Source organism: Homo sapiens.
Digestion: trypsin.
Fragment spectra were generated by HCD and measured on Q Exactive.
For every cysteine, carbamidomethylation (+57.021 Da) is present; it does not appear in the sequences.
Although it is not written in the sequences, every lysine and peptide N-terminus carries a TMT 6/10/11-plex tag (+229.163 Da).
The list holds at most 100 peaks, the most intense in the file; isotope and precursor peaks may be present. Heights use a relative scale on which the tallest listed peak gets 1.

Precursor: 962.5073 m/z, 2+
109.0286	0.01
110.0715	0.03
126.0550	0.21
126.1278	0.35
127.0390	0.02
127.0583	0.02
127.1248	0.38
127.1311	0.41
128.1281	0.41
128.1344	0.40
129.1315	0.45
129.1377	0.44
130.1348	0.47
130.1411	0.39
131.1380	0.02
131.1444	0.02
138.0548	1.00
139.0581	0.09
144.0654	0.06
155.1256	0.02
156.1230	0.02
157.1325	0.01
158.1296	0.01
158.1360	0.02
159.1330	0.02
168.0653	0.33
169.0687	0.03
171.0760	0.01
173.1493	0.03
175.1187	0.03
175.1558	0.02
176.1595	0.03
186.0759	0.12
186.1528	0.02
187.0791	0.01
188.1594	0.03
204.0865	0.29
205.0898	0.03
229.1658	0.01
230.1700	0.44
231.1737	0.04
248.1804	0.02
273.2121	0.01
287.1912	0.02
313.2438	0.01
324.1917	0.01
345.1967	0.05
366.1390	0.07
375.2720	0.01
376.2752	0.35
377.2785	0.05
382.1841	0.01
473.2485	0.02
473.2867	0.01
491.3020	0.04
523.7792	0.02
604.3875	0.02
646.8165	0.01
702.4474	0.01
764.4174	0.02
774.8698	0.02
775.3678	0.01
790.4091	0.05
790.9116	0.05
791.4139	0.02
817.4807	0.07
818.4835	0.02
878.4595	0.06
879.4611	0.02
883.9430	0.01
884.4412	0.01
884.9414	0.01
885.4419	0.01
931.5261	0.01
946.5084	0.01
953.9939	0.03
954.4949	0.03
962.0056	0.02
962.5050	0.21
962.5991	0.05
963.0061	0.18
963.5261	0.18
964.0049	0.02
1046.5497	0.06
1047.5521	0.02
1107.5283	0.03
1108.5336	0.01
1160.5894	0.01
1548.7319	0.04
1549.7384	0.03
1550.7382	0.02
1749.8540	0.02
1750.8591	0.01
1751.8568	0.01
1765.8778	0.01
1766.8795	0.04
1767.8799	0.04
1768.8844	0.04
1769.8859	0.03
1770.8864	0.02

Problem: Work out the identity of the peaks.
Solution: [(126.13, "tag reporter"), (127.12, "tag reporter"), (127.13, "tag reporter"), (128.13, "tag reporter"), (128.13, "tag reporter"), (129.13, "tag reporter"), (129.14, "tag reporter"), (130.13, "tag reporter"), (130.14, "tag reporter"), (131.14, "tag reporter"), (131.14, "tag reporter"), (230.17, "whole tag"), (231.17, "whole tag iso1"), (345.20, "b1"), (376.28, "y1"), (377.28, "y1 iso1"), (473.29, "y2-H2O"), (491.30, "y2"), (523.78, "b5(2+)"), (604.39, "y3"), (702.45, "b2"), (764.42, "y4"), (774.87, "b9(2+)"), (775.37, "b9(2+) iso1"), (790.41, "y9(2+)"), (790.91, "y9(2+) iso1"), (791.41, "y9(2+) iso2"), (817.48, "b3"), (818.48, "b3 iso1"), (878.46, "y5"), (879.46, "y5 iso1"), (931.53, "b4"), (953.99, "parent-NH3(2+)"), (954.49, "parent-NH3(2+) iso1"), (962.51, "parent(2+)"), (963.01, "parent(2+) iso1"), (1046.55, "b5"), (1047.55, "b5 iso1"), (1107.53, "y7"), (1108.53, "y7 iso1"), (1160.59, "b6"), (1548.73, "b9"), (1549.74, "b9 iso1"), (1550.74, "b9 iso2")]

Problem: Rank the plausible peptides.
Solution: DKDNDNCLDK (99%)

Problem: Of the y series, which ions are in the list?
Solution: y1, y2, y3, y4, y5, y7 and y9.

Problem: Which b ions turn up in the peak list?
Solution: b1, b2, b3, b4, b5, b6 and b9.